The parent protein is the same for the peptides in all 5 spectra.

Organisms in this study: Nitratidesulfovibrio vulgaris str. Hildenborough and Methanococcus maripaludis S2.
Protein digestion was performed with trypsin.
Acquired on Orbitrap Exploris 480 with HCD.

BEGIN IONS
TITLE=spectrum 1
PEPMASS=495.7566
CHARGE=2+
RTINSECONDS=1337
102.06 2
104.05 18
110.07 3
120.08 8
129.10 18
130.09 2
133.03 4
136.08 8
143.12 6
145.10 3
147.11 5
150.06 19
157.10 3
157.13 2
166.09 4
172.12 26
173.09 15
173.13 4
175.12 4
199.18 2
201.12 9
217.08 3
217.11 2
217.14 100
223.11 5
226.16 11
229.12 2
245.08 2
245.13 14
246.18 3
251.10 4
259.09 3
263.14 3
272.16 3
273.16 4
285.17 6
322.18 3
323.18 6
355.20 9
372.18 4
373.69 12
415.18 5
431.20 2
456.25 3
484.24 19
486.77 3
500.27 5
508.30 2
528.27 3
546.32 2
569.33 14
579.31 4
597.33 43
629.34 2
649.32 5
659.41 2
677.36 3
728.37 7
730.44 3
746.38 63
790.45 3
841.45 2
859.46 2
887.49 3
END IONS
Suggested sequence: MIPKEEIM (95%)
Marked peaks:
E immonium	102.06
M immonium	104.05
y(1)	150.06
a(2)	217.14
internal PK	226.16
b(2)	245.13
internal EE	259.09
y(2)	263.14
internal PKE	355.20
internal EEI	372.18
y(6)++	373.69
internal PKEE	484.24
internal KEEI	500.27
internal PKEEI	597.33
y(5)	649.32
b(6)	728.37
y(6)	746.38
b(7)	841.45
y(7)	859.46

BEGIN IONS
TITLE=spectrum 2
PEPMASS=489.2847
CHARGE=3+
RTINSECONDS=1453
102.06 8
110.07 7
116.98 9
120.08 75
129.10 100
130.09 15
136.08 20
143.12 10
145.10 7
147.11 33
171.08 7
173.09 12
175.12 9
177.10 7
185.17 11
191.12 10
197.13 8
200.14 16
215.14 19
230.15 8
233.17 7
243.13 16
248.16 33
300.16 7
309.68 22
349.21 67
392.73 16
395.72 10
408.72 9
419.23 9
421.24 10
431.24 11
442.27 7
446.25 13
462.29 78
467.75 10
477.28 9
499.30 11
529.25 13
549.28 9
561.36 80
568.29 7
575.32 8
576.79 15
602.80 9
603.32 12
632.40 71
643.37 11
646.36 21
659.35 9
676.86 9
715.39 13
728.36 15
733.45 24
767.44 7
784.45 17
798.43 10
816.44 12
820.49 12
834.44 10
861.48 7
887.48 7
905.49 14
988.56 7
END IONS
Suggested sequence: AKLEGFSTAVITTK (99%)
Marked peaks:
E immonium	102.06
F immonium	120.08
y(1)-H2O	129.10
y(1)-NH3	130.09
internal TA-CO	145.10
y(1)	147.11
internal TA	173.09
internal IT-H2O	197.13
b(2)	200.14
internal IT	215.14
y(2)-H2O	230.15
internal LE	243.13
y(2)	248.16
internal LEG	300.16
y(3)	349.21
b(8)-H2O++	408.72
b(4)	442.27
y(4)	462.29
y(5)	561.36
y(6)	632.40
b(6)	646.36
y(7)	733.45
b(8)-H2O	816.44
b(8)	834.44

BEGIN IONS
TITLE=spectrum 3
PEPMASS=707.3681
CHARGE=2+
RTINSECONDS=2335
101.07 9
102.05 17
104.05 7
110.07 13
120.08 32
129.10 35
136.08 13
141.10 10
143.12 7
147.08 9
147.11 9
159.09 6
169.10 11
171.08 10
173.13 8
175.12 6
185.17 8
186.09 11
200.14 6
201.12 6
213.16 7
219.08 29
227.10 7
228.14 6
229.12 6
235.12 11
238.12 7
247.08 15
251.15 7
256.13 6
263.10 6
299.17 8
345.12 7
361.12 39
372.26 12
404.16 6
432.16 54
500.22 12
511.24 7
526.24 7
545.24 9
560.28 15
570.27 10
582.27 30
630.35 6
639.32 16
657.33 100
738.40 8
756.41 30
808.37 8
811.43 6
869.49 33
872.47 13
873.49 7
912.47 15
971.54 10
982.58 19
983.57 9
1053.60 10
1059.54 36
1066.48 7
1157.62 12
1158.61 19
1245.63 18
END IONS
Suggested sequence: DMNAIIVPHGSFI (99%)
Marked peaks:
M immonium	104.05
H immonium	110.07
F immonium	120.08
internal IV-CO	185.17
internal NA	186.09
internal IV	213.16
a(2)	219.08
internal PH	235.12
b(2)	247.08
internal NAI	299.17
b(3)	361.12
a(4)	404.16
b(4)	432.16
internal PHGSF	526.24
b(5)	545.24
y(5)	560.28
y(6)-H2O	639.32
y(6)	657.33
y(7)-H2O	738.40
y(7)	756.41
y(8)	869.49
y(9)	982.58
y(10)	1053.60

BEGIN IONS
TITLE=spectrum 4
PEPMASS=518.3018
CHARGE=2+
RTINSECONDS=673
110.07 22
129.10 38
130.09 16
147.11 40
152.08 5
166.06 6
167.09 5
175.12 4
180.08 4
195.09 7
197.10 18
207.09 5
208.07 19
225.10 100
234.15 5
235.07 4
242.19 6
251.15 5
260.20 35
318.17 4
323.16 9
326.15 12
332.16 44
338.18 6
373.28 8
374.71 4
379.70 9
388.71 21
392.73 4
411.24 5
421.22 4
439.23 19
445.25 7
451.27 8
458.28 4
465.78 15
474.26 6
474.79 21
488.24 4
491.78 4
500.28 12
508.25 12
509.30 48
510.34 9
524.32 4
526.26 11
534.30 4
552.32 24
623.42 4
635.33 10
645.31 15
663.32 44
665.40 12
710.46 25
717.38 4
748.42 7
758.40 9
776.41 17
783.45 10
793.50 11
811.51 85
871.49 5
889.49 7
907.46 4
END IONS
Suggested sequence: SHTSLHILK (99%)
Marked peaks:
H immonium	110.07
y(1)-H2O	129.10
y(1)-NH3	130.09
y(1)	147.11
a(2)	197.10
b(2)	225.10
y(2)-H2O	242.19
internal LH	251.15
y(2)	260.20
b(6)-H2O++	323.16
b(3)	326.15
b(6)++	332.16
internal SLH	338.18
y(3)	373.28
b(7)-H2O++	379.70
b(7)++	388.71
internal HTSL	439.23
b(8)++	445.25
internal SLHI	451.27
y(8)-H2O++	465.78
y(8)++	474.79
b(5)-H2O	508.25
p-H2O++	509.30
y(4)	510.34
b(5)	526.26
y(5)	623.42
a(6)	635.33
b(6)-H2O	645.31
b(6)	663.32
y(6)	710.46
a(7)	748.42
b(7)-H2O	758.40
b(7)	776.41
y(7)-H2O	793.50
y(7)	811.51
b(8)-H2O	871.49
b(8)	889.49

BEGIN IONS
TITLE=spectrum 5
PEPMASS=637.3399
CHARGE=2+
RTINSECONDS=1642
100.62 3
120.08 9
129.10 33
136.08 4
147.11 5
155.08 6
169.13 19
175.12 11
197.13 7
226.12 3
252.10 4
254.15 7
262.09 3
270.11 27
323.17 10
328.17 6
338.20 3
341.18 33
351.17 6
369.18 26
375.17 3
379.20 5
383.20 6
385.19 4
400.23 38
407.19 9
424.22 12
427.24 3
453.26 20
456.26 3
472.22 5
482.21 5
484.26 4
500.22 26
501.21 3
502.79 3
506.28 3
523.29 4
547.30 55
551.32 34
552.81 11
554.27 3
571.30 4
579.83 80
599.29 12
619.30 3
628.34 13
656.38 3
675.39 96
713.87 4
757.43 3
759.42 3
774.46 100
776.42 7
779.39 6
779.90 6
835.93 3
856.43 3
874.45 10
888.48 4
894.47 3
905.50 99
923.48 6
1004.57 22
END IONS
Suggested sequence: DGPVMVKFPGAR (99%)
Marked peaks:
F immonium	120.08
internal GP	155.08
internal PV-CO	169.13
y(1)	175.12
internal PV	197.13
internal PGA	226.12
b(3)-H2O	252.10
internal GPV	254.15
b(3)	270.11
internal PVM	328.17
y(6)++	338.20
a(4)	341.18
b(4)-H2O	351.17
b(4)	369.18
y(4)-NH3	383.20
internal GPVM	385.19
y(4)	400.23
internal PVMV	427.24
y(8)++	453.26
a(5)	472.22
b(5)-H2O	482.21
b(5)	500.22
y(9)++	502.79
internal MVKF	506.28
y(5)	547.30
y(10)++	551.32
y(11)++	579.83
b(6)	599.29
p-H2O++	628.34
y(6)	675.39
y(7)	774.46
b(8)-H2O	856.43
b(8)	874.45
y(8)-NH3	888.48
y(8)	905.50
y(9)	1004.57

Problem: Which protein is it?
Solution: 5-formaminoimidazole-4-carboxamide-1-(beta)-D-ribofuranosyl 5'-monophosphate synthetase (purP, Q6LXH8, Methanococcus maripaludis).

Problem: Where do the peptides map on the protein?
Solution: MIPKEEIM (1-8), SHTSLHILK (26-34), AKLEGFSTAVITTK (36-49), DMNAIIVPHGSFI (84-96), DGPVMVKFPGAR (150-161).

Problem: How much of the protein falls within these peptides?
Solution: covered=56; length=361 residues; coverage=16%